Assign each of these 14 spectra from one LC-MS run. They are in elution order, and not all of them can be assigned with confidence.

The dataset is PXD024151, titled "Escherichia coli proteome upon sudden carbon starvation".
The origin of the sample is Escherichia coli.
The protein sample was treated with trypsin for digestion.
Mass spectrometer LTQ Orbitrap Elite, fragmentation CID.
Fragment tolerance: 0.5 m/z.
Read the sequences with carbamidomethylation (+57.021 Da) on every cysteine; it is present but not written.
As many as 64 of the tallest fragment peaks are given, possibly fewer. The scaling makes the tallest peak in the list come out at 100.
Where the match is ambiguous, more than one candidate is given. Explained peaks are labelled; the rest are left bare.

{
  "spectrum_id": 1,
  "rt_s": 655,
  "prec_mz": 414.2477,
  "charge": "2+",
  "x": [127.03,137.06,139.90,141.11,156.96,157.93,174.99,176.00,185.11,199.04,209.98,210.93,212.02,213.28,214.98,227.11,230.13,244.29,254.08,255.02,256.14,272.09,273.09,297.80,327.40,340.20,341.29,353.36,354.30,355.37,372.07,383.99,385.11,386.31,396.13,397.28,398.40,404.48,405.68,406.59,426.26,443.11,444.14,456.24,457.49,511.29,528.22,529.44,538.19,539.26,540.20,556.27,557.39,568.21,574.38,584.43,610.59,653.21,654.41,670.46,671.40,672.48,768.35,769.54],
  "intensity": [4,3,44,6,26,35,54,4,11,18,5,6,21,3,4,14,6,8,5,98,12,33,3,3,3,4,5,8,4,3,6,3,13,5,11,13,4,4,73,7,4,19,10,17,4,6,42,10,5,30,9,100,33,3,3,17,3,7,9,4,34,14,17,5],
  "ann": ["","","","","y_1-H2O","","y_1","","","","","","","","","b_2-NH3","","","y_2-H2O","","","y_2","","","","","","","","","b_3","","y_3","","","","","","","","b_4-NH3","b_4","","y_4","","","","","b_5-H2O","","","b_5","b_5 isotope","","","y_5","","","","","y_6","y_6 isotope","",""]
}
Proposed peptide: RSQAIPR
Estimated probability: 0.99
Precursor error: +4.2 ppm
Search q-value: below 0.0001

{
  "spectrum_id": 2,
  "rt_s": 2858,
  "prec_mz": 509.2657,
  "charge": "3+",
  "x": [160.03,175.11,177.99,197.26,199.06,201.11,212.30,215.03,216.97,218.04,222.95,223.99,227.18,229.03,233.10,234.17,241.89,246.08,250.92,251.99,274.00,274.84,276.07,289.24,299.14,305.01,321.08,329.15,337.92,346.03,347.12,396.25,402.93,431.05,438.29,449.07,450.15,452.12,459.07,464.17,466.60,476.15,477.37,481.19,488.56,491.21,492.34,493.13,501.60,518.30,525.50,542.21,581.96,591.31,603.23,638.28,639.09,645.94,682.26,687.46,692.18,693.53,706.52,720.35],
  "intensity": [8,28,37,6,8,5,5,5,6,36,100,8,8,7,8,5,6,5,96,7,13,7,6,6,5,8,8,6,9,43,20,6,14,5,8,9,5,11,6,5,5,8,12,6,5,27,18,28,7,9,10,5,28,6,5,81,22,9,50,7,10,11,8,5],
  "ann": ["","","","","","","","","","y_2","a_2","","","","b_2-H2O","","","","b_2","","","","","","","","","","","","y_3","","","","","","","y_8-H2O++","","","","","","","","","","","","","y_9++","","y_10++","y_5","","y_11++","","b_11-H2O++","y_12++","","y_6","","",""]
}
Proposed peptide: YSIIQTKTEDEAK
Estimated probability: 0.99
Precursor error: +5.3 ppm
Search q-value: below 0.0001

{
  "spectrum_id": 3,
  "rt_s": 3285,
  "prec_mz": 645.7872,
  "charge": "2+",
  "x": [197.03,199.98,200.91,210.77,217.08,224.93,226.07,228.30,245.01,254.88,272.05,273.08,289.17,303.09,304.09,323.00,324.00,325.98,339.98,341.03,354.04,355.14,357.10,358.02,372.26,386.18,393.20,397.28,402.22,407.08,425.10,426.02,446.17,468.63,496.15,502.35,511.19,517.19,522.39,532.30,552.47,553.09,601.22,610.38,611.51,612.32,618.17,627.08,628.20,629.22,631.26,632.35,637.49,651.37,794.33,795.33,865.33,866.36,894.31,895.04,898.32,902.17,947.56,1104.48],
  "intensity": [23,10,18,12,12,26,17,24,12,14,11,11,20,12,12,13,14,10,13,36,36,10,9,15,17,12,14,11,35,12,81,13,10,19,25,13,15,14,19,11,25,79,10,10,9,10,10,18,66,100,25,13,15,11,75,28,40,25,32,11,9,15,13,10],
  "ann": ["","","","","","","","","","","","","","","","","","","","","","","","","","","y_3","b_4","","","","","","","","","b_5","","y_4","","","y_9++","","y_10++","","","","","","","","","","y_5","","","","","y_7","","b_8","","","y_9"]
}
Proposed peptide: ADPLNEEEMSR
Estimated probability: 0.90
Precursor error: +3.1 ppm
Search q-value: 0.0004

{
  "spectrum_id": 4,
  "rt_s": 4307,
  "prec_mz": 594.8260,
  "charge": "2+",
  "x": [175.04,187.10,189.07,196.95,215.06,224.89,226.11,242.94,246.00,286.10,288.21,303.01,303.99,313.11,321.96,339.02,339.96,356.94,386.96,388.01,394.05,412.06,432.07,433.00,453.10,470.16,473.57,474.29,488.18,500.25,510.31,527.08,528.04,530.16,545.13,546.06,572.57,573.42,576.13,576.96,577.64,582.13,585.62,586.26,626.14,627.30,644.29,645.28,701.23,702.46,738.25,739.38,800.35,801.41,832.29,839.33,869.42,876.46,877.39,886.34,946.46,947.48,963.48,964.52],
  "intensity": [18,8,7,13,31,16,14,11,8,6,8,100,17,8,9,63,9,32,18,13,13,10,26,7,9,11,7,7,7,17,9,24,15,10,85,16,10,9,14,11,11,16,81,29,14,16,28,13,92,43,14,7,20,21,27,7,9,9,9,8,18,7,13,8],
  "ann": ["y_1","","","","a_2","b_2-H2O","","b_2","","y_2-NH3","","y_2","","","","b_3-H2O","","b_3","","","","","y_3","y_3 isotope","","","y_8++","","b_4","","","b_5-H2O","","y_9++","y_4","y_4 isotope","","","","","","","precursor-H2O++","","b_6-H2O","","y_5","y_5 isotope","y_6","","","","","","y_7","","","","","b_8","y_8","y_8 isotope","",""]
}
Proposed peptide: ELNMGVLEKR
Estimated probability: 0.99
Precursor error: +3.5 ppm
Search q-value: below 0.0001

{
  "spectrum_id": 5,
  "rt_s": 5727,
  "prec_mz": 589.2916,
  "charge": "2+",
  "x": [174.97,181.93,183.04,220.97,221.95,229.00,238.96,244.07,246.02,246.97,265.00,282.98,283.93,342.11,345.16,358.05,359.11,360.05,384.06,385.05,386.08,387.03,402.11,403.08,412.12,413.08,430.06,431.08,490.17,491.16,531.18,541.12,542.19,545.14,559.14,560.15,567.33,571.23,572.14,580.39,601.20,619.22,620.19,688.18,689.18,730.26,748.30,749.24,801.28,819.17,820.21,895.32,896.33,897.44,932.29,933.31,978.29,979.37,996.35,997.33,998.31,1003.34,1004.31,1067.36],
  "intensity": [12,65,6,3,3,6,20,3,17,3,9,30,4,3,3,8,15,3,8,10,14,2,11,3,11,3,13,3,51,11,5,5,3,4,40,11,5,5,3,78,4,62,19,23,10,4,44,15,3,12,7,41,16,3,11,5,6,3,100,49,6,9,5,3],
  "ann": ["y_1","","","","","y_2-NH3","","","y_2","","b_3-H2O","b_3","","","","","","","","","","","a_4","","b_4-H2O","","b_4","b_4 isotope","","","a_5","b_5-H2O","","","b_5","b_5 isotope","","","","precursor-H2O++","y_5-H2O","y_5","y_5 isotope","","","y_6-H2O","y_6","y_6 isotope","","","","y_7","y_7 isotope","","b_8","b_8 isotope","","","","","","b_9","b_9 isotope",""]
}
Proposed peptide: QGPM(ox)EIYPAR
Estimated probability: 0.85
Competing matches: QGPM(ox)EIPYAR (0.10)
The peaks leave doubt about the order of one residue pair.
Precursor error: +7.6 ppm
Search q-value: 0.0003

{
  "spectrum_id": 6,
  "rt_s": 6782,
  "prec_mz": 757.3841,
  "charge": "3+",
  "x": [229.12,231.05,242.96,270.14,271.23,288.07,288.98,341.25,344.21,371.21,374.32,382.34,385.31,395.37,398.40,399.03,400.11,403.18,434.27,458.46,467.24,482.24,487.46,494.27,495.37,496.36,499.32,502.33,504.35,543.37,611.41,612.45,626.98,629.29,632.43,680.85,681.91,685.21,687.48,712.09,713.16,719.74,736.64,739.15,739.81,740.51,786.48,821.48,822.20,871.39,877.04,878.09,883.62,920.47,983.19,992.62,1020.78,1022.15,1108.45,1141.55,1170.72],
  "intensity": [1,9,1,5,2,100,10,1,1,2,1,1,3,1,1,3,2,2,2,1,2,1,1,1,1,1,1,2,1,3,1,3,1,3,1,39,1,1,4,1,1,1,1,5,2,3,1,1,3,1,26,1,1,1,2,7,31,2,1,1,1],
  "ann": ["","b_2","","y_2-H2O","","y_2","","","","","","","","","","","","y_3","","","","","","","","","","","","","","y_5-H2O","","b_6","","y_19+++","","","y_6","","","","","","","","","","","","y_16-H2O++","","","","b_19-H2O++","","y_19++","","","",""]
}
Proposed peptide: TEPGDENNQDISALVGKVDIR
Estimated probability: 0.90
Precursor error: +5.2 ppm
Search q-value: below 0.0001

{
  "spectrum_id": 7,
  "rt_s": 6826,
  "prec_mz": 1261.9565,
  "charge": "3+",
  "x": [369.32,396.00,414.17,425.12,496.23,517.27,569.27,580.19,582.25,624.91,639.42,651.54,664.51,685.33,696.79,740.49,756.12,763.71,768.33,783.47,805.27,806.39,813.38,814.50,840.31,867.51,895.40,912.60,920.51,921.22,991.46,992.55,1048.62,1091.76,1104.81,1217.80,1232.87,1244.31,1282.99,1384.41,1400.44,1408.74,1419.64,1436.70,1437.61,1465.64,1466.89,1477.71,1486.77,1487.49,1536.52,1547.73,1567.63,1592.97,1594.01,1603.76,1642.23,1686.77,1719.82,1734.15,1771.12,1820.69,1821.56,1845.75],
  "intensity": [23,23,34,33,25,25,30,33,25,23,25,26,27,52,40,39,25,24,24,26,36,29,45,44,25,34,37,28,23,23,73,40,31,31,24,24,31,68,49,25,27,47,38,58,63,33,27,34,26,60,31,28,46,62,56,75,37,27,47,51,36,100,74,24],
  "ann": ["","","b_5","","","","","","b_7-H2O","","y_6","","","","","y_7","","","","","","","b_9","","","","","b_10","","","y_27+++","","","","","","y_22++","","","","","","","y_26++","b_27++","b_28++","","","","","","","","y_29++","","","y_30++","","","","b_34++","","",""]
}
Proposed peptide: AALSASVNVVGSYTYTDAEYTTDTTYKGNTPAQVPK
Estimated probability: 0.90
Precursor error: +8.3 ppm
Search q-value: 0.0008

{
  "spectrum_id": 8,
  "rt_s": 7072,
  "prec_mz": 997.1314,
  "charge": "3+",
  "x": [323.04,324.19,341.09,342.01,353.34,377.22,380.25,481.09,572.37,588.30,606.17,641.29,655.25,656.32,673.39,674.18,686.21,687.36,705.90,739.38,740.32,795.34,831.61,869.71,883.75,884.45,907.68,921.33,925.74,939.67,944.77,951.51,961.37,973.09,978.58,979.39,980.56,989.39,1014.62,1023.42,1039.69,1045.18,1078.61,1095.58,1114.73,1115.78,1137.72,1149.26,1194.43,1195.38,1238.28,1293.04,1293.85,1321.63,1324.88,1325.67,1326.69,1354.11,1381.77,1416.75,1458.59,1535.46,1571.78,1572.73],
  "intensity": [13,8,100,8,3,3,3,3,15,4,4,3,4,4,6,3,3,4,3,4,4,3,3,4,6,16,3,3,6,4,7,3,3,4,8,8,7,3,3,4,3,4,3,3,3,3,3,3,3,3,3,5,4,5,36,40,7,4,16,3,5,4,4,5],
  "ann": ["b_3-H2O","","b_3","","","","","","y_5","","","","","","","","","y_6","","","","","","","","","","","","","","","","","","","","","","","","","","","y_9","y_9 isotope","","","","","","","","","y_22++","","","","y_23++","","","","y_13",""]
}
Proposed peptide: NLIPPTM(ox)WGYNDDVQDYTYDPEKAK
Estimated probability: 0.90
Precursor error: +7.9 ppm
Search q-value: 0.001

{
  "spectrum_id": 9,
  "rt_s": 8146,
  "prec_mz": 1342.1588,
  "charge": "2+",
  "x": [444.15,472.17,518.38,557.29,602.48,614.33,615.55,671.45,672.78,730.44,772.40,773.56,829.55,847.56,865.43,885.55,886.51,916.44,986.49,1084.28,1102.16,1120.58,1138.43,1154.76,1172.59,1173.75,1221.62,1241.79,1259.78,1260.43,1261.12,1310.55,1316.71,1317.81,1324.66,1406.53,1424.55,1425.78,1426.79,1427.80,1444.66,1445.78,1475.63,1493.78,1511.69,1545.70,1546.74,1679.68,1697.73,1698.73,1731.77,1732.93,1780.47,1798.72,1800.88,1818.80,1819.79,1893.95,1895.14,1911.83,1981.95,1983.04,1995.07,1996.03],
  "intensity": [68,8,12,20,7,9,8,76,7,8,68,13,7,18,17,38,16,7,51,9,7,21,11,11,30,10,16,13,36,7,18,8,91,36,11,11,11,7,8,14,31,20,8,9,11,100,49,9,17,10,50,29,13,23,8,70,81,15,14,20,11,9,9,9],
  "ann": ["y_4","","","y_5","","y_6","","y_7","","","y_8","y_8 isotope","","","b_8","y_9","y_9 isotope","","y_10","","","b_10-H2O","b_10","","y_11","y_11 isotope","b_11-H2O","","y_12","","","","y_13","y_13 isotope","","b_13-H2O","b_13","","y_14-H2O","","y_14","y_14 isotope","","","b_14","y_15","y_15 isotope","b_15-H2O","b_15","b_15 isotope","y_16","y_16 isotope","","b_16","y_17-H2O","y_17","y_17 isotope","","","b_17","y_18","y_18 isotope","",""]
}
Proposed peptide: EVTTAEAYSWTQGSWTLTGGLPEAK
Estimated probability: 0.99
Precursor error: +8.1 ppm
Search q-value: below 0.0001

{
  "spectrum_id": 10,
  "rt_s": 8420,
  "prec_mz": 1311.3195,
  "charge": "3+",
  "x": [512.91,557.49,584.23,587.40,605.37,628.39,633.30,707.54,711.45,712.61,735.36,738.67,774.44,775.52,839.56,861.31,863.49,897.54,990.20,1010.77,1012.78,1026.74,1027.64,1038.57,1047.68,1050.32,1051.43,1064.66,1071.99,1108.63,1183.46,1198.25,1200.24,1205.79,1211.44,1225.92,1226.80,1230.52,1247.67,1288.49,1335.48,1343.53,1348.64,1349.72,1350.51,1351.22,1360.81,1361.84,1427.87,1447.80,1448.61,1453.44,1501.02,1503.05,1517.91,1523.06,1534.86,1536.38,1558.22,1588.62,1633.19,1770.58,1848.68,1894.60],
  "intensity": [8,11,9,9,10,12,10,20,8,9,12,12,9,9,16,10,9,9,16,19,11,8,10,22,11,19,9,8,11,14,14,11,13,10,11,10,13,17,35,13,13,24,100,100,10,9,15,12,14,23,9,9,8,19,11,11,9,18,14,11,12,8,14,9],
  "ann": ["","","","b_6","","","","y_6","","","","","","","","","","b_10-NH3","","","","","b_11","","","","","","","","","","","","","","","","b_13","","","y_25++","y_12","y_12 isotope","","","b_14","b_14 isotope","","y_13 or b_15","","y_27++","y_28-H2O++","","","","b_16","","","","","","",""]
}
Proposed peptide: NQAAAMGGNVIYGISSPSQGM(ox)LSSFVPTDSQIIGQVYK
Estimated probability: 0.60

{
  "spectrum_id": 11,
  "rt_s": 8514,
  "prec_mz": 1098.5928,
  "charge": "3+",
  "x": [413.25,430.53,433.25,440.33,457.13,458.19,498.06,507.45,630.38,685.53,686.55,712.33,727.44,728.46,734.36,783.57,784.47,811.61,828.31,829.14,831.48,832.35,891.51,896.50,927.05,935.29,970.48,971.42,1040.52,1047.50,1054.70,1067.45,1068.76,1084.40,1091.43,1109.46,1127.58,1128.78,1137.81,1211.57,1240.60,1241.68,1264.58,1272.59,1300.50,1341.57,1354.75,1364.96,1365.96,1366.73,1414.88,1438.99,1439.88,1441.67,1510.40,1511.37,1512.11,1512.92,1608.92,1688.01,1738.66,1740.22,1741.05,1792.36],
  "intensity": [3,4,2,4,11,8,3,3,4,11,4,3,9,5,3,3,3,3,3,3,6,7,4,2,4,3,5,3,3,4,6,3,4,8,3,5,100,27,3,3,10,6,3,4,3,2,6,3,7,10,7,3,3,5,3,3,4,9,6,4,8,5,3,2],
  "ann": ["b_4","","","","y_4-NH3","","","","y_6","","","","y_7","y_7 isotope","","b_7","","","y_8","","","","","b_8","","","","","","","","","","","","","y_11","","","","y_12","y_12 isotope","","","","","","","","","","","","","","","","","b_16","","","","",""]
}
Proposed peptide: LSDPEKLLGGAEDLGITCALIPTTTPGVEIGR
Estimated probability: 0.90
Precursor error: +10.4 ppm
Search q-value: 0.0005

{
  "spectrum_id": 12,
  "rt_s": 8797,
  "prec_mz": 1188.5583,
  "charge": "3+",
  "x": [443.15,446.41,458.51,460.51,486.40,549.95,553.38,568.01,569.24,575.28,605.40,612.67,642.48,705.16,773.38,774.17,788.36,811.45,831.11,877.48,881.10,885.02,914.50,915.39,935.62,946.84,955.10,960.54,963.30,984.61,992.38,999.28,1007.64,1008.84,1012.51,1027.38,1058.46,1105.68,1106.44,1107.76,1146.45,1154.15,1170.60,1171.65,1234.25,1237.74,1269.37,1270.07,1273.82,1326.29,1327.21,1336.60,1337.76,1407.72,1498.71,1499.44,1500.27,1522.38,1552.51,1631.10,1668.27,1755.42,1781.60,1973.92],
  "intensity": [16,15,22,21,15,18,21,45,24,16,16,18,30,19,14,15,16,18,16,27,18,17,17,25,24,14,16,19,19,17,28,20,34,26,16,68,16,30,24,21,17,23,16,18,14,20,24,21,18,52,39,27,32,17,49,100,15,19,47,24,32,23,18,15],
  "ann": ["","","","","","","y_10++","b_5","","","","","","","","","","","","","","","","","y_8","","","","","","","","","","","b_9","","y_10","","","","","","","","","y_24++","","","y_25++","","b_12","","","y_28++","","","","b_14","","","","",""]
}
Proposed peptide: M(ox)GTM(ox)DPTFNPVITDDSAAFSEQAVAAMEKELSK
Estimated probability: 0.90
Precursor error: +10.6 ppm
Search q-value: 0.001

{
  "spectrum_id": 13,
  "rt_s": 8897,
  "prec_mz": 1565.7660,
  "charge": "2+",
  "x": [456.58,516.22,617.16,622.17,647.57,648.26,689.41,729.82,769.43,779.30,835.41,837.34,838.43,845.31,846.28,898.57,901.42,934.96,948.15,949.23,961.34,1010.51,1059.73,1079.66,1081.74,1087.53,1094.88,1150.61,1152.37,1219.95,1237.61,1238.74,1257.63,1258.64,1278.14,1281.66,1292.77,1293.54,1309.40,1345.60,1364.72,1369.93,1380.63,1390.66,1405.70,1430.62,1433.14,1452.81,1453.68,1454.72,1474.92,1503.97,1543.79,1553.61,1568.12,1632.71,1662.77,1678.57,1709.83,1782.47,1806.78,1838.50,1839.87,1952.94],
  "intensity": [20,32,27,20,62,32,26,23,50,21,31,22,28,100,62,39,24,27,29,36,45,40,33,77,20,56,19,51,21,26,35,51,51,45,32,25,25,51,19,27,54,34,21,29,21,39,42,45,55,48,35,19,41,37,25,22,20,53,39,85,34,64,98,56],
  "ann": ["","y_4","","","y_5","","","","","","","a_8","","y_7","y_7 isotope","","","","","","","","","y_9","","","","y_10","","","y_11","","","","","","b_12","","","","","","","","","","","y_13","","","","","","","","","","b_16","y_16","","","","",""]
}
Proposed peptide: MMLTDSVSSVQIEDAASQSAAYVVMPMRL
Estimated probability: 0.90
Precursor error: +10.2 ppm
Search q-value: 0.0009

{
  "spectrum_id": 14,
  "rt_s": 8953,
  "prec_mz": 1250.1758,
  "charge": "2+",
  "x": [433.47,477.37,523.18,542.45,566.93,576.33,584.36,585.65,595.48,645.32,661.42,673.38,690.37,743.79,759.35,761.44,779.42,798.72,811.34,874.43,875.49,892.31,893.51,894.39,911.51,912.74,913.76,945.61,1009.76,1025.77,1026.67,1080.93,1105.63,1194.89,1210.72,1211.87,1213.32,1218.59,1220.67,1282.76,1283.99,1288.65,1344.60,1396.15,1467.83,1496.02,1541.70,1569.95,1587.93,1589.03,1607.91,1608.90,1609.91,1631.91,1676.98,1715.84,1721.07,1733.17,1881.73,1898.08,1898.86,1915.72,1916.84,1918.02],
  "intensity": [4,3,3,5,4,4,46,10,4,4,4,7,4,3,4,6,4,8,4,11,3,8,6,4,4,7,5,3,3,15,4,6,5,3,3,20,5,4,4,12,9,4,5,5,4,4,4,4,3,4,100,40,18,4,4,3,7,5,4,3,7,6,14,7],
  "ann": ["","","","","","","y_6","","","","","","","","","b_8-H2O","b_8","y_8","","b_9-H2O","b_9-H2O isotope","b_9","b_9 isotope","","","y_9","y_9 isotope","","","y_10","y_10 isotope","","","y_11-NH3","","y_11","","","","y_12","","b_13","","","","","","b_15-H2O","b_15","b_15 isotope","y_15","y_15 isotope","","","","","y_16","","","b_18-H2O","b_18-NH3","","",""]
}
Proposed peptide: AISSGDM(ox)TLPDLAWLNTIPVIGAK
Estimated probability: 0.90
Precursor error: +11.2 ppm
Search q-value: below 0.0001